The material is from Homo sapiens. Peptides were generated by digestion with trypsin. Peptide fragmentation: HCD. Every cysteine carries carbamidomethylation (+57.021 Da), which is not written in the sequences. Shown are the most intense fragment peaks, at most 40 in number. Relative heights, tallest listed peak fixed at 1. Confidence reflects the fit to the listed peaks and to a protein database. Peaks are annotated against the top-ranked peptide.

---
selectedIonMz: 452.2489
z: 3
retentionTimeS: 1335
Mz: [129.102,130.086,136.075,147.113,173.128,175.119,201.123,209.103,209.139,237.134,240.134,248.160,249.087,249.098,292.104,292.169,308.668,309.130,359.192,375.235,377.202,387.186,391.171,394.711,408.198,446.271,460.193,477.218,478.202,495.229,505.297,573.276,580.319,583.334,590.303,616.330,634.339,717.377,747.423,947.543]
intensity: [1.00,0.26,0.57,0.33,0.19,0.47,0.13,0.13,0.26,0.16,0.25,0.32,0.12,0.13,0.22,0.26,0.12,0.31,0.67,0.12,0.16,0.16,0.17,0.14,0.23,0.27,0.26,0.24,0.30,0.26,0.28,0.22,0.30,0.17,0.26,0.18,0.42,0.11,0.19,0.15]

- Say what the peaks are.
  y1-H2O: 129.102
y1-NH3: 130.086
y1: 147.113
int. SI-CO: 173.128
int. SI: 201.123
int. HV-CO: 209.139
int. HV: 237.134
y2: 248.160
b2-NH3: 292.104
y5-H2O++: 308.668
b2: 309.130
y3-H2O: 359.192
y3: 377.202
int. EKE: 387.186
b3-NH3: 391.171
b3: 408.198
b4-H2O: 477.218
b4-NH3: 478.202
b4: 495.229
y4: 505.297
y10-H2O++: 583.334
b5-H2O: 590.303
y5-H2O: 616.330
y5: 634.339
y6: 747.423
y8: 947.543

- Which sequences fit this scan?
  (+43.01)-QHVSIIEKETK
Certainty: 99%
Also possible: none close